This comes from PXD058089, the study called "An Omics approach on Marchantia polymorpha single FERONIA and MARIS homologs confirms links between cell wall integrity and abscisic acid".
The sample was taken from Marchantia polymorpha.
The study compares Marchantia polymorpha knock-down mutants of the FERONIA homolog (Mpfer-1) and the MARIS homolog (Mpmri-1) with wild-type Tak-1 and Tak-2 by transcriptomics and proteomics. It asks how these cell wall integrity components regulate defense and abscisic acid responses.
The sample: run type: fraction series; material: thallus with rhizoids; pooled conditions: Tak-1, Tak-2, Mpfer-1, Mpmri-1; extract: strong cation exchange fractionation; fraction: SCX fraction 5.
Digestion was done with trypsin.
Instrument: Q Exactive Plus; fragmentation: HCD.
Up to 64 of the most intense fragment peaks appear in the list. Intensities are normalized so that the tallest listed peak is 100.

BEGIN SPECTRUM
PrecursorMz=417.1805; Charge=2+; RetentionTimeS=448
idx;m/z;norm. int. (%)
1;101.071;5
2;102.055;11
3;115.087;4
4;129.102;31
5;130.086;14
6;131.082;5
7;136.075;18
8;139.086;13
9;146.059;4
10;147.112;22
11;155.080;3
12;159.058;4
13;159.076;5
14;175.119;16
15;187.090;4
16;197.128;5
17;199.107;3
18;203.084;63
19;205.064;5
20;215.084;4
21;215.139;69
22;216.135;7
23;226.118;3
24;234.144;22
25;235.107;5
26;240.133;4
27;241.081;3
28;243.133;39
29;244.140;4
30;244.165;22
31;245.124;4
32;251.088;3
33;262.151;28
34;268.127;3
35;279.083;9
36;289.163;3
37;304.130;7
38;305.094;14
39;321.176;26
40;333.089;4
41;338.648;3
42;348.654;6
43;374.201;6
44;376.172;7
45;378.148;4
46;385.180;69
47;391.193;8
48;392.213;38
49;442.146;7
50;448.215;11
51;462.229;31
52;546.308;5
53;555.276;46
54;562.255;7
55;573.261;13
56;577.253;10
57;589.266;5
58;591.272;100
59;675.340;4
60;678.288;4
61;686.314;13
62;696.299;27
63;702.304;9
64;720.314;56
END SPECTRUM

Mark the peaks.
147.112 is y1, 234.144 is y2, 321.176 is y3, 392.213 is y4, 555.276 is y5, 686.314 is y6, 279.083 is b2, 442.146 is b3, 129.102 is y1-H2O, 130.086 is y1-NH3, 216.135 is y2-H2O, 374.201 is y4-H2O, 215.084 is b2-CH4SO, 378.148 is b3-CH4SO, 251.088 is a2, 385.180 is precursor-CH4SO²⁺, 136.075 is imm. Y

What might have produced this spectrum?
M[Oxidation]MYASSK
Match probability: 90%
Not ruled out: MM[Oxidation]YASSK [10%]

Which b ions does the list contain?
b2 and b3.

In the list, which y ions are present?
y1, y2, y3, y4, y5 and y6.